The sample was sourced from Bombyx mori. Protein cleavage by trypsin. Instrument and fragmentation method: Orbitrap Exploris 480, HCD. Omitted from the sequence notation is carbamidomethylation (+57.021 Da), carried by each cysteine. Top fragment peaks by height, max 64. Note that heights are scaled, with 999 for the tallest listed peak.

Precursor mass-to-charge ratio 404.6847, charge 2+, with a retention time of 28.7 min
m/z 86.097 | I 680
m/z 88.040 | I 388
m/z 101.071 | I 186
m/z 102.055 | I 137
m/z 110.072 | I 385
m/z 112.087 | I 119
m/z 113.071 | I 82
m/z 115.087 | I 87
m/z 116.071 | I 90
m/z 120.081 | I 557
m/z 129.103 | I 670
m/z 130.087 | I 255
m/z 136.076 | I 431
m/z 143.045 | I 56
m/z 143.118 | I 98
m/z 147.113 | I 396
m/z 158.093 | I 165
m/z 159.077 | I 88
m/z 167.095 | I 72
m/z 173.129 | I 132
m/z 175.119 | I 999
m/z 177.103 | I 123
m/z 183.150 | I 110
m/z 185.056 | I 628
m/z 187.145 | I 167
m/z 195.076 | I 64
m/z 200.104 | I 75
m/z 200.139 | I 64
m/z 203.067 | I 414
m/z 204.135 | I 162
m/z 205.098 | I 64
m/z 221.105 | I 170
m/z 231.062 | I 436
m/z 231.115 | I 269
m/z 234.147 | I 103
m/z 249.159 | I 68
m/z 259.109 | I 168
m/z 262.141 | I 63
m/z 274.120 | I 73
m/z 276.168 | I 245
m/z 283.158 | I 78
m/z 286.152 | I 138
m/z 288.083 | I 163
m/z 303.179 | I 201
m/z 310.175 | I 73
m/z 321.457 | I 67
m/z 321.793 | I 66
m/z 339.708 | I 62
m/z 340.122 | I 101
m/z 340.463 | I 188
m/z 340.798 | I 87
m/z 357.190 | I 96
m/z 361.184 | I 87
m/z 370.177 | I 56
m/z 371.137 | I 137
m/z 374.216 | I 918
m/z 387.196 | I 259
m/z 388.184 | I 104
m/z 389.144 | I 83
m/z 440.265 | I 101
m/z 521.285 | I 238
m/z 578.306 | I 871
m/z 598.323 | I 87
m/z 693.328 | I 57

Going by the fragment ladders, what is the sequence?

Precursor m/z = 404.6847, charge = 2+, neutral mass = 807.355 Da.

Start at 19.018 (water plus a proton) and follow the y series from the C-terminus:
y1 175.119: +156.101 = R
y2 303.179: +128.060 = Q
y3 374.216: +71.037 = A
y4 521.285: +147.069 = F
y5 578.306: +57.021 = G
y6 693.328: +115.022 = D
The last y ion falls 115.03 short of MH+, which corresponds to D

The b series is read from the N-terminus and starts from a proton (1.007):
b2 231.062: +230.055 = possibly D + D
b3 288.083: +57.021 = G

Matched to DDGFAQR, 807.351 Da calc.

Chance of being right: 0.99
Identified fragments:
88.040 → a1
101.071 → Imm-Q
112.087 → Imm-R-NH3
120.081 → Imm-F
158.093 → y1-NH3
175.119 → y1
177.103 → internal GF-CO
200.104 → internal AQ
203.067 → a2
205.098 → internal GF
231.062 → b2
286.152 → y2-NH3
288.083 → b3
303.179 → y2
357.190 → y3-NH3
374.216 → y3
521.285 → y4
578.306 → y5
693.328 → y6